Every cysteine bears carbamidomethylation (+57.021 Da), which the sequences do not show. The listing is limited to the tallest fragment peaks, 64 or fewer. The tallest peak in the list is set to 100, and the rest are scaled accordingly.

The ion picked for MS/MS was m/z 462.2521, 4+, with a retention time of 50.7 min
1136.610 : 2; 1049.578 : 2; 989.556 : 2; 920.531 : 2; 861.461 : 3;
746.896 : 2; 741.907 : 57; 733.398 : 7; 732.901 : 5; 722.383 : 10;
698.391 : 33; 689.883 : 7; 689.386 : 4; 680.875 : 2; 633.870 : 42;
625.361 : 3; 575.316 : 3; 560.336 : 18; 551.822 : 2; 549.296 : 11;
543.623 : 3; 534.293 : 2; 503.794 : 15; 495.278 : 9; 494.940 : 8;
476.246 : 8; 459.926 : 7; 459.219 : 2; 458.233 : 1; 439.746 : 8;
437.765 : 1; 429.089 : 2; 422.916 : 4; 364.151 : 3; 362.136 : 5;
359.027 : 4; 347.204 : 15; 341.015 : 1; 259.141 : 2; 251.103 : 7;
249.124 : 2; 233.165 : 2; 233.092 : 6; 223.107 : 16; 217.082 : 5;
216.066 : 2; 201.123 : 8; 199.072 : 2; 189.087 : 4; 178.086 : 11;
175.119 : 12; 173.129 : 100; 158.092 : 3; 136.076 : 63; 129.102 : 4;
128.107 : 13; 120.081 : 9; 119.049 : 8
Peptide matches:
- SIYSEFLKRFVEATR (very strong, 99%)
Modifications: none
Monoisotopic mass: 1844.9785 Da
Measured neutral mass: 1844.979 Da
Residues whose order the peaks leave open: S1-I2, A13-T14
Fragment assignments: 175.119: y1+, 347.204: y3+, 476.246: y4+, 575.316: y5+, 722.383: y6+, 439.746: y7++, 503.794: y8++, 560.336: y9++, 633.870: y10++, 422.916: y10+++, 698.391: y11++, 741.907: y12++, 494.940: y12+++, 549.296: y13+++, 201.123: b2+, 158.092: y1-NH3+, 259.141: y2-NH3+, 458.233: y4-H2O+, 459.219: y4-NH3+, 861.461: y7-NH3+, 989.556: y8-NH3+, 495.278: y8-NH3++, 551.822: y9-NH3++, 625.361: y10-NH3++, 689.386: y11-H2O++, 689.883: y11-NH3++, 732.901: y12-H2O++, 733.398: y12-NH3++, 173.129: a2+, 189.087: internal SE-CO, 199.072: internal SE-H2O, 217.082: internal SE, 223.107: internal YS-CO, 233.092: internal YS-H2O, 251.103: internal YS, 364.151: internal SEF, 120.081: imm(F), 136.076: imm(Y)

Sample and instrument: The sample under study is from Homo sapiens. The peptides come from proteins digested with trypsin. Tandem mass spectra were obtained by HCD.